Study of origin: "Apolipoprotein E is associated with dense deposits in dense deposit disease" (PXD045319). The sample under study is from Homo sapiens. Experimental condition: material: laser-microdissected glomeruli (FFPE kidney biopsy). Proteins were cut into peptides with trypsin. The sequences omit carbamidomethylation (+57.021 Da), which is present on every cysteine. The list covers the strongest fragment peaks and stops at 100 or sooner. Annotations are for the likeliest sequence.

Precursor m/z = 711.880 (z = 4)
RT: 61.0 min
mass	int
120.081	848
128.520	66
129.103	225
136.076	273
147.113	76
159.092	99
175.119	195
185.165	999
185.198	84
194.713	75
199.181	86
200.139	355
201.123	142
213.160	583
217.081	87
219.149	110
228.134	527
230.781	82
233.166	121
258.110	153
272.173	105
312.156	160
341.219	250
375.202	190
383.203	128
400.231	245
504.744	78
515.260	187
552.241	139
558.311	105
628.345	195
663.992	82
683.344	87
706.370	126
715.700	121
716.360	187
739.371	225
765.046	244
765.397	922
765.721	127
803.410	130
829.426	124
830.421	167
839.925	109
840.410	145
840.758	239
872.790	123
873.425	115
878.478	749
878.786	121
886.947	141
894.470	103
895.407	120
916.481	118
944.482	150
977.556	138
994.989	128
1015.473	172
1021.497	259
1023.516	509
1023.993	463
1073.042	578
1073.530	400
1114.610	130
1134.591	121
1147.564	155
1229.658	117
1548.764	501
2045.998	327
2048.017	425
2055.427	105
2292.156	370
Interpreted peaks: 175.119 is y1 +R | 272.173 is y2 +P | 400.231 is y3 +Q | 515.260 is y4 +D | 628.345 is y5 +I | 765.397 is y6 +H | 383.203 is y6++ | 878.478 is y7 +I | 977.556 is y8 +V | 1114.610 is y9 +H | 1229.658 is y10 +N[Deamidated] | 829.426 is y14++ | 886.947 is y15++ +D | 944.482 is y16++ +D | 994.989 is y17++ +T | 2045.998 is y18 +G | 1023.516 is y18++ | 1073.042 is y19++ +V | 715.700 is y19+++ | 2292.156 is y20 +F | 840.410 is y22+++ +NL | 213.160 is b2 +VL | 706.370 is b13-H2O++ | 185.165 is a2 | 200.139 is int IN-CO | 217.081 is int TD | 228.134 is int IN | 341.219 is int LIN | 375.202 is int NLF | 120.081 is imm. F
Likeliest peptide: VLINLFVGTDDKNSVN[Deamidated]HVIHIDQPR (75%); alternatively VLINLFVGTDDKN[Deamidated]SVNHVIHIDQPR (20%)
From protein: Neprilysin (MME, P08473)
Location: 199-223
Species: Homo sapiens